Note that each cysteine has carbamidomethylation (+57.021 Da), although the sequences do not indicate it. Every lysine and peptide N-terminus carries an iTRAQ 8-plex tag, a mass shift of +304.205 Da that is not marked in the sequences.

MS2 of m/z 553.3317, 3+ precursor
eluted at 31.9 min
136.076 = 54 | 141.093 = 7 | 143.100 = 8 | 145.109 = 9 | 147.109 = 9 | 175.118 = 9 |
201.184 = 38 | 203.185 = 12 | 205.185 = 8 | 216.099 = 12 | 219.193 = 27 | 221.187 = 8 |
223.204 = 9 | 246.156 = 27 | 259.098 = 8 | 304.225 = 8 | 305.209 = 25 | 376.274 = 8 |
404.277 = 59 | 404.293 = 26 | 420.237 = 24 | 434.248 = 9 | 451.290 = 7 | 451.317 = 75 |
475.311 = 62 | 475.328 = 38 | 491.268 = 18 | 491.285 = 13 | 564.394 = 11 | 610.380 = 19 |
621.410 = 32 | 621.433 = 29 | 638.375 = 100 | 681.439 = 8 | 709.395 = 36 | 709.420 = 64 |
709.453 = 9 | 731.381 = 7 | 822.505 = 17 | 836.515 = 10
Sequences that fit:
- VAYALSQGLK (prob. 99%)
Mods: only the fixed ones; Chemical formula: C62[13C]14H128N18[15N]2O20; Precursor mass error: -17.6 ppm; Intensity explained: 57%; Cleavages seen: 8 of 9; Observed mass: 1656.973 Da; Stretches of unproven order: S6-Q7
Ion assignments:
immonium Y: 136.076
internal-SQ: 216.099
cleaved tag: 305.209
a1: 376.274
b1: 404.277
y1: 451.317
b2: 475.311
y2: 564.394
a3: 610.380
y3: 621.433
b3: 638.375
b4: 709.420
b5: 822.505
y5: 836.515

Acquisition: Sample: Arachis hypogaea. The sample: run type: fraction series; material: shell; extract: high-pH reversed-phase peptide fraction; itraq channels: mixed treatment conditions. The peptides result from digestion with trypsin. Acquisition was done on TripleTOF 5600.